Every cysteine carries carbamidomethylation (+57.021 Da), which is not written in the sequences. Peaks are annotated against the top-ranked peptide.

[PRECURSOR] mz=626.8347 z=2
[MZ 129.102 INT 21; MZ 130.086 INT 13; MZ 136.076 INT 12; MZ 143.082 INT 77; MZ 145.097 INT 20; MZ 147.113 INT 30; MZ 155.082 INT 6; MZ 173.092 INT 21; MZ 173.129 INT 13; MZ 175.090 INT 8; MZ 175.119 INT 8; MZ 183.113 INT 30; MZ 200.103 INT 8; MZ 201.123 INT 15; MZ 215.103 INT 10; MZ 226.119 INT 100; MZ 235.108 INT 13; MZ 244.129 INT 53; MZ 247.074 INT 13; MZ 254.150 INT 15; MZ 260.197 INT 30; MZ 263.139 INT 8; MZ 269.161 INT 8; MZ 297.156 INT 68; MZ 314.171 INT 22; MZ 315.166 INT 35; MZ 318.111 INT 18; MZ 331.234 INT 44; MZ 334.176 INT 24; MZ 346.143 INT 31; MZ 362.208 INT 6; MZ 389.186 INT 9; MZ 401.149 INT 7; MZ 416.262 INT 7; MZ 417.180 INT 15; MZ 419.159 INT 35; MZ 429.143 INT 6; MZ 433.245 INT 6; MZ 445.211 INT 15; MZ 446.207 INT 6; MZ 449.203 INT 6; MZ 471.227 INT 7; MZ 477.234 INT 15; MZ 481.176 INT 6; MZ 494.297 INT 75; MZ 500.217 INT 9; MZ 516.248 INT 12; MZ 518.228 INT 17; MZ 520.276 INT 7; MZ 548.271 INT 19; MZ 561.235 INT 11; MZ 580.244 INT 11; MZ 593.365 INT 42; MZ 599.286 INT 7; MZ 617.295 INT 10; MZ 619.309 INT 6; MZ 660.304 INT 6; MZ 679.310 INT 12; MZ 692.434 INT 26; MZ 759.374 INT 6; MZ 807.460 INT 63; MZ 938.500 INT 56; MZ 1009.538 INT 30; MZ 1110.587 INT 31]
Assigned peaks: 129.102: y1-H2O+ | 130.086: y1-NH3+ | 136.076: Imm-Y | 143.082: b1+ | 145.097: internal-TA-CO | 147.113: y1+ | 155.082: internal-TA-H2O | 173.092: internal-TA | 215.103: internal-DV | 226.119: b2-H2O+ | 235.108: internal-YA | 244.129: b2+ | 247.074: internal-MD | 260.197: y2+ | 263.139: internal-VY | 297.156: b3-H2O+ | 314.171: internal-DVV | 315.166: b3+ | 318.111: internal-AMD | 331.234: y3+ | 334.176: internal-VYA | 346.143: internal-MDV | 362.208: internal-VVY | 417.180: internal-AMDV | 419.159: internal-TAMD | 433.245: internal-VVYA | 445.211: internal-MDVV | 446.207: b4+ | 477.234: internal-DVVY | 494.297: y4+ | 561.235: b5+ | 593.365: y5+ | 660.304: b6+ | 692.434: y6+ | 759.374: b7+ | 807.460: y7+ | 938.500: y8+ | 1009.538: y9+ | 1110.587: y10+
Best candidate: [+43.0058]-VTAMDVVYALK (99%)
Modified residues: carbamylation on the N-terminus
Elemental formula: C56H93N13O17S
Share of listed intensity explained: 81%
Protein: Histone H4 (H4C1, P62805)
Taxon: Homo sapiens
Observed mass: 1251.655 Da
Residues the ladder does not order: none

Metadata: Material from Homo sapiens was analysed. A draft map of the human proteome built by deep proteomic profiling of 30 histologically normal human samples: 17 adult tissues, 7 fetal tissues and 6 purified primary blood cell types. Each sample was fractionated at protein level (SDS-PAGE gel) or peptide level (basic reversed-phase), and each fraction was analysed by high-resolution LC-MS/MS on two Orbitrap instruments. Recorded for this sample: clinical group: histologically normal; time: adult; material: CD4+ T cells; extract: basic reversed-phase peptide fractionation; method: basic reversed-phase fractionation, LTQ Orbitrap Elite; fraction: 16. The fragments were produced by HCD.